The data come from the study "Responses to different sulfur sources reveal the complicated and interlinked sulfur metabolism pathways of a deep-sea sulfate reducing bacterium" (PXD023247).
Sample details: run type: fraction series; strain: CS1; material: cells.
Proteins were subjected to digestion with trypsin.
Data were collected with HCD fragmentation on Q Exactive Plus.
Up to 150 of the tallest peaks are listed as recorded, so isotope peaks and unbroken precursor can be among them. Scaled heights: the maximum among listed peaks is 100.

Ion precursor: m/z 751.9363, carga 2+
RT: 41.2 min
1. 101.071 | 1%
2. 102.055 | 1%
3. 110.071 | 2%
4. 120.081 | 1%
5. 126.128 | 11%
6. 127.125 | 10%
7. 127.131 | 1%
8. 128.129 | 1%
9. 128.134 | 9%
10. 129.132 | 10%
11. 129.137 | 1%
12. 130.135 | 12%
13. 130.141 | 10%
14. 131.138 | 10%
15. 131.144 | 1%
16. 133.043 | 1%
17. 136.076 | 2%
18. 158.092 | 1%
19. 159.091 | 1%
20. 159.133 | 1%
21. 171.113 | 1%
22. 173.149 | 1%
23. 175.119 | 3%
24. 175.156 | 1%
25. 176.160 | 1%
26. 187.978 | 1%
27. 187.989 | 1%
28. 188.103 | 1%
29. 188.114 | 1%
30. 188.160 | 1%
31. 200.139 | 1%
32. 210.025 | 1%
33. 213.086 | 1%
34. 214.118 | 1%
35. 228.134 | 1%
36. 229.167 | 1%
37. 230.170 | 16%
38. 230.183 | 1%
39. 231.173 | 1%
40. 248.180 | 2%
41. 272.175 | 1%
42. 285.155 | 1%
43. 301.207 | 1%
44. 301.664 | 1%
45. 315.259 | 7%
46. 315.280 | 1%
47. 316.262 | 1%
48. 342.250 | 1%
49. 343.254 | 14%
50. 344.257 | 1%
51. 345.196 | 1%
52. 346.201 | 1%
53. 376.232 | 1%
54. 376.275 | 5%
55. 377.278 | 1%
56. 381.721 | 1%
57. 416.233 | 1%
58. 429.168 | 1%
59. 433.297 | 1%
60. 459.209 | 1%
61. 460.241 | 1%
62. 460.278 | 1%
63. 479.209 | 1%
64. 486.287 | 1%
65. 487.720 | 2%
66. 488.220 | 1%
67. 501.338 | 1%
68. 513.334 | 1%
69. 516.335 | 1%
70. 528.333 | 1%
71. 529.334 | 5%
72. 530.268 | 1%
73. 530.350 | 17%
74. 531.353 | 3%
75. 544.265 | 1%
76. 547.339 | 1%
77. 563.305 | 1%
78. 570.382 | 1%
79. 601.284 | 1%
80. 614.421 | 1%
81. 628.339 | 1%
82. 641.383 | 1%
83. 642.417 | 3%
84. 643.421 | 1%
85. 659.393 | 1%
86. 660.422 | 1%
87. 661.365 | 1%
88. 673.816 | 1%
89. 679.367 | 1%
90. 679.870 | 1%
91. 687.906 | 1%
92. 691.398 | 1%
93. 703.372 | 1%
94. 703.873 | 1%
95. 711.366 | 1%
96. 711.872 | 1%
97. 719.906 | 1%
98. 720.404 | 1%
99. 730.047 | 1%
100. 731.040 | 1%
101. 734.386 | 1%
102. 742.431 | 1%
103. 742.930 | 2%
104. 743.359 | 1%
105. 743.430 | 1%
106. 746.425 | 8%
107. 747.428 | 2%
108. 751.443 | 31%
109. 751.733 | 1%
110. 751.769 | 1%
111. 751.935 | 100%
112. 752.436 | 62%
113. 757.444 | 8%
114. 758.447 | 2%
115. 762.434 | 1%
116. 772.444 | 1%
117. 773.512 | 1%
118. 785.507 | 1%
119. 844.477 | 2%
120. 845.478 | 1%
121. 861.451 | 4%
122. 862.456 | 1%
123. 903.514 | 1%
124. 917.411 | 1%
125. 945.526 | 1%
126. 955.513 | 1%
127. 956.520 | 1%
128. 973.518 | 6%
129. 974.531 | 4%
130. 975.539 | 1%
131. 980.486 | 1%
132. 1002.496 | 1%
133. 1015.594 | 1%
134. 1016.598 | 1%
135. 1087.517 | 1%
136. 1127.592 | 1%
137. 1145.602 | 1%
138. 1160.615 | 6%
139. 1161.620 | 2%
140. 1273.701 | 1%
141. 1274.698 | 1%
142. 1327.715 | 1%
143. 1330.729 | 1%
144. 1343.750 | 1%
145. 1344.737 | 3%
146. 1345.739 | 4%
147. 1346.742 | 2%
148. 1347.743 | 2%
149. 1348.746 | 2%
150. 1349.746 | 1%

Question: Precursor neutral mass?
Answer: The calculation (m/z − 1.00728) × 2 returns 1501.858 Da.

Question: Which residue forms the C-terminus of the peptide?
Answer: Lysine (K).

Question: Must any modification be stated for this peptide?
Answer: Reportable modification: yes; a TMT 6/10/11-plex tag on the N-terminus and a TMT 6/10/11-plex tag on K9.

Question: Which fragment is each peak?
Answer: 376.28: y1; 433.30: y2; 530.35: y3; 659.39: y4; 746.43: y5; 861.45: y6; 1160.62: y8; 343.25: b1; 529.33: b2; 642.42: b3; 757.44: b4; 844.48: b5; 973.52: b6; 1127.59: b8; 641.38: y4-18; 955.51: b6-18; 315.26: a1; 501.34: a2; 614.42: a3; 945.53: a6; 742.93: p-18^2; 751.94: p^2; 102.06: immonium E; 159.09: immonium W; 230.17: intact tag; 126.13: reporter ion; 127.13: reporter ion; 127.13: reporter ion; 128.13: reporter ion; 128.13: reporter ion; 129.13: reporter ion; 129.14: reporter ion; 130.14: reporter ion; 130.14: reporter ion; 131.14: reporter ion; 131.14: reporter ion; 231.17: intact tag isotope; 316.26: a1 isotope; 344.26: b1 isotope; 377.28: y1 isotope; 531.35: y3 isotope; 643.42: b3 isotope; 743.43: p-18^2 isotope; 747.43: y5 isotope; 752.44: p^2 isotope; 758.45: b4 isotope; 845.48: b5 isotope; 862.46: y6 isotope; 956.52: b6-18 isotope; 1161.62: y8 isotope

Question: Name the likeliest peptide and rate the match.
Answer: [TMT6plex]-IWLDSEPGK[TMT6plex] 99%

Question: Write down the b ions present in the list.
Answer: b1, b2, b3, b4, b5, b6 and b8.

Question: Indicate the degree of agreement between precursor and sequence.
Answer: Theoretical m/z 751.9346; mass error +2.3 ppm.

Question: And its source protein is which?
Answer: Sensory/regulatory protein RpfC (DQK91_00785, A0A6P1ZMH7), residues 679 to 687 (not unique: other genes encoding it, 1).